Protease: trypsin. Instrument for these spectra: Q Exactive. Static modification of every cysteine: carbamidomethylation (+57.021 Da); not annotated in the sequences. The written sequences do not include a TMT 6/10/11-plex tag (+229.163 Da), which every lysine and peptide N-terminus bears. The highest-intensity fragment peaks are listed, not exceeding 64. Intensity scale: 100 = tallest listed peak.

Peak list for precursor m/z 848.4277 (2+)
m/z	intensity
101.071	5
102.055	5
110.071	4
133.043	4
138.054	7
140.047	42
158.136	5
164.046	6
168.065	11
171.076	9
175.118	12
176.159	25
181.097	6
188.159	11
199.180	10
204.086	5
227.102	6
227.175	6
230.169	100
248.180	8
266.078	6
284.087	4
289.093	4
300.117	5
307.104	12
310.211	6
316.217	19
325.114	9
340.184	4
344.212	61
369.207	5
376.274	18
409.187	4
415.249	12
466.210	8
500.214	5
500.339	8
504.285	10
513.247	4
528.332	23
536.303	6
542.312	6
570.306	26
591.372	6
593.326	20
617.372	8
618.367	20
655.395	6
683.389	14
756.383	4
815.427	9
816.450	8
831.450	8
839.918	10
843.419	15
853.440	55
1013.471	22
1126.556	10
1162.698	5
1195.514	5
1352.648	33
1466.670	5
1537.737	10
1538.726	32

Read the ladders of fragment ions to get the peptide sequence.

Precursor m/z 848.4277, charge 2+, neutral mass 1694.841 Da.

y ions in order from the C-terminus, measured from water plus a proton (19.018):
y1 376.274: +357.256 = K(+229.16)
y2 536.303: +160.029 = C(+57.02)
y3 593.326: +57.023 = G
y4 756.383: +163.057 = Y
y5 853.440: +97.057 = P
y6 1013.471: +160.031 = C(+57.02)
y7 1126.556: +113.085 = L/I
y9 1352.648: +226.092 = a mass that would fit E + P
Taking the last y ion from MH+ leaves 343.20 = N with the terminal +229.16

The b series goes from the N-terminus, and its starting value is a proton (1.007):
b1 344.212: +343.205 = N with the terminal +229.16
b3 570.306: +226.094 = a mass that would fit E + P
b4 683.389: +113.083 = L/I
b5 843.419: +160.030 = C(+57.02)

The steps fix N{226.094}LCPYGCK, where a mass stands for residues that they leave open. Mass does not tell L from I, so L stands for either.

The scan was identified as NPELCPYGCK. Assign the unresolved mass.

PE accounts for the 226.094 gap (calc. 226.095).
Total: 1694.853 Da calculated, 1694.841 Da from the precursor.

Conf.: 90%
Explained peaks: 230.17 (cleaved tag); 344.21 (b_1); 853.44 (y_5); 1352.65 (y_9); 570.31 (b_3); 1013.47 (y_6); 593.33 (y_3); 316.22 (a_1); 376.27 (y_1); 843.42 (b_5); 683.39 (b_4); 1126.56 (y_7); 839.92 (parent-NH3^2); 815.43 (a_5); 536.30 (y_2); 542.31 (a_3); 655.40 (a_4); 102.06 (immonium E); 500.21 (int PELC); 340.18 (int PEL); 756.38 (y_4); 133.04 (immonium C(cam))